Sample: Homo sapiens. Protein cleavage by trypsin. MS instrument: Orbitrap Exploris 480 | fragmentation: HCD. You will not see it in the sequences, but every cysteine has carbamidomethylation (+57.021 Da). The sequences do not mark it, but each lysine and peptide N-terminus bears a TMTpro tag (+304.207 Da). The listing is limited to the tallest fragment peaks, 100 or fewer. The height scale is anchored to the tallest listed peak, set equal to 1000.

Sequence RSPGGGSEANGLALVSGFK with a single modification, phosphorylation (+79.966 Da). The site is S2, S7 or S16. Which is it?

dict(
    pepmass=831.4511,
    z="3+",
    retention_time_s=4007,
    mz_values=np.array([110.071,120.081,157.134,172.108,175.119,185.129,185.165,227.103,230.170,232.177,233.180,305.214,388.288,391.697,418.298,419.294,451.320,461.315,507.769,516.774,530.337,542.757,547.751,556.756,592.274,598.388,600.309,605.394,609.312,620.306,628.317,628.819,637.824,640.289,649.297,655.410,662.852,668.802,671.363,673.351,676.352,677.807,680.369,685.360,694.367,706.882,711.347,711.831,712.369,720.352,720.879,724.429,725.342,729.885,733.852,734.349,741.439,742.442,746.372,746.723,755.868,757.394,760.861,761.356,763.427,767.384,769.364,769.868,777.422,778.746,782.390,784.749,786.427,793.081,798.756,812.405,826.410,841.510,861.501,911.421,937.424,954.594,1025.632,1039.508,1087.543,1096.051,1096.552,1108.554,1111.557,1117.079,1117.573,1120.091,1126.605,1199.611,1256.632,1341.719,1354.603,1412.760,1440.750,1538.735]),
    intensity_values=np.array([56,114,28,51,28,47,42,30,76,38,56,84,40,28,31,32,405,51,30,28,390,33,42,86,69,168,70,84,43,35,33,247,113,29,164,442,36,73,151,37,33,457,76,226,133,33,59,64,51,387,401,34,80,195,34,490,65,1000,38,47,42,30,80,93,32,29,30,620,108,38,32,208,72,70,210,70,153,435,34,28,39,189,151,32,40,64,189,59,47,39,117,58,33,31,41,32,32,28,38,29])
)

Looking at b4^2 at 391.697, b2 at 628.317 and b4 at 782.390, the match is with S2, not with S7. The assignment to S2 agrees with b12^2 at 734.349, y4 at 742.442 and b13^2 at 769.868, while the assignment to S16 does not. The modified site is S2, giving RS(+79.97)PGGGSEANGLALVSGFK.

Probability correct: 90%
Peaks accounted for:
120.08: immonium F
157.13: int. LA-CO
185.13: int. LA
305.21: whole tag
391.70: b4^2
451.32: y1
461.32: b1
507.77: b8-H3PO4^2
530.34: b2-H3PO4
547.75: b8-H2O^2
556.76: b8^2
592.27: b9^2
598.39: y2
628.32: b2
628.82: b11-H3PO4^2
640.29: b10-H2O^2
649.30: b10^2
655.41: y3
668.80: b11-H2O^2
677.81: b11^2
685.36: b12-H3PO4^2
720.88: b13-H3PO4^2
724.43: y4-H2O
725.34: b12-H2O^2
734.35: b12^2
741.44: b5-H3PO4
742.44: y4
760.86: b13-H2O^2
761.36: b13-NH3^2
769.87: b13^2
777.42: b14-H3PO4^2
782.39: b4
826.41: b14^2
841.51: y5
954.59: y6
1025.63: y7
1199.61: b10-H3PO4
1256.63: b11-H3PO4
1354.60: b11
1440.75: b13-H3PO4
1538.74: b13